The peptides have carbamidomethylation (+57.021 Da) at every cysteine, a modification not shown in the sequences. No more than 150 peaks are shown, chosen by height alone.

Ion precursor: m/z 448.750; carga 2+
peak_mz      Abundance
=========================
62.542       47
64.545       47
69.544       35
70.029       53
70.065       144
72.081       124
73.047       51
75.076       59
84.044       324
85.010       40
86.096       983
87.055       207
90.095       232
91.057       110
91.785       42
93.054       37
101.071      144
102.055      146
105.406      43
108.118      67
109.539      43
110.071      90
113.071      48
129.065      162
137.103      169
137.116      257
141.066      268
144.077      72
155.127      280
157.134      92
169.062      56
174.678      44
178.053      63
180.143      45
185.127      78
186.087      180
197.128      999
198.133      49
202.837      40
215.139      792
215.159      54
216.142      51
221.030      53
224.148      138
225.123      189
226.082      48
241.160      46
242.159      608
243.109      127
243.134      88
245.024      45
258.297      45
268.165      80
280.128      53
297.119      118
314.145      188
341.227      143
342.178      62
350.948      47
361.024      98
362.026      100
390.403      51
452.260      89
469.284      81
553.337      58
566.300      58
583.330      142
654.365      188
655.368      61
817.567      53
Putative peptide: ELANQVSK[+8.0142], 0.99
Modifications: a heavy SILAC label on K8
Calculated mass: 895.4854 Da
Explained intensity: 59%
Protein: Nucleolar RNA helicase 2 (DDX21, Q9NR30)
Species: Homo sapiens
Order taken from the database: E1-L2
Fragment assignments: 86.10 is imm(L/I); 215.14 is a2; 242.16 is y2; 84.04 is imm(E-H2O); 155.13 is y1; 137.12 is y1-H2O; 87.06 is imm(N); 225.12 is b2-H2O; 314.15 is int(ANQ); 654.37 is y6; 186.09 is int(AN); 102.06 is a1; 101.07 is imm(Q); 341.23 is y3; 583.33 is y5; 224.15 is y2-H2O; 243.11 is int(NQ); 72.08 is imm(V); 157.13 is int(LA-CO); 452.26 is y4-NH3; 243.13 is b2; 469.28 is y4; 185.13 is int(LA); 342.18 is int(NQV); 655.37 is y6 iso1; 566.30 is y5-NH3; 216.14 is a2 iso1

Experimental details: This sample is of Homo sapiens origin. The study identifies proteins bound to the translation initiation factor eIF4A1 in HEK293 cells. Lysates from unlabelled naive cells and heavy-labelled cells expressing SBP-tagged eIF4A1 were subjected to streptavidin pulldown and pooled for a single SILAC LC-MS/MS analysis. Conditions of this sample: strain: HEK293; material: cells; extract: streptavidin pulldown; silac mix: light naive cells vs heavy SBP-tagged eIF4A1-expressing cells. The proteins had been digested by trypsin. Spectra were acquired on Q Exactive.